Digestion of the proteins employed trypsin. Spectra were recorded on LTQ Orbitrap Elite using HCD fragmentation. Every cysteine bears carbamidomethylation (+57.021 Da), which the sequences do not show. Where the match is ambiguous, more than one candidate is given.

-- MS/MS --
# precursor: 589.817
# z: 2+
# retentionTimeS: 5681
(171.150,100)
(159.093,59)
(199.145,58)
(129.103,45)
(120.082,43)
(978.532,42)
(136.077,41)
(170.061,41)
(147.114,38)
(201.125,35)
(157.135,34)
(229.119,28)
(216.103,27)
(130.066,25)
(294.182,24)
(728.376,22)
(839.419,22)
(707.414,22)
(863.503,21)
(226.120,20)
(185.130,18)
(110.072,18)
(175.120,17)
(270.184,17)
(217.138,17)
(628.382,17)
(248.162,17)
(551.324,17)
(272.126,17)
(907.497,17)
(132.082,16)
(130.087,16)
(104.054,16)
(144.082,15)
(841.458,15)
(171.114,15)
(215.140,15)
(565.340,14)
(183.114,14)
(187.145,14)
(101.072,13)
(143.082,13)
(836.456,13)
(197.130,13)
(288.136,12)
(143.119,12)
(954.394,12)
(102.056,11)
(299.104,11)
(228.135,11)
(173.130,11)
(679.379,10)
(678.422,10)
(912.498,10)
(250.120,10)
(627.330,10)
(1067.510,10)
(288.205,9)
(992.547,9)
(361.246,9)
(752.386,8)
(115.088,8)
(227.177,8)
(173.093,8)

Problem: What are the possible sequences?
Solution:
- WEGQIGFITK	secure, 99%

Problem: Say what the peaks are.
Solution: {"101.072": "immonium Q", "102.056": "immonium E", "120.082": "immonium F", "129.103": "y1-18", "130.087": "y1-17", "147.114": "y1", "159.093": "immonium W", "248.162": "y2", "288.136": "a2", "361.246": "y3", "565.340": "y5", "678.422": "y6", "863.503": "y8", "992.547": "y9"}
Likely also present: VVAAEGVGSLFK (2+, m/z 588.84): b2 199.145, b3 270.184, y2 294.182, y5 551.324, y7 707.414, y8 836.456, y9 907.497, y10 978.532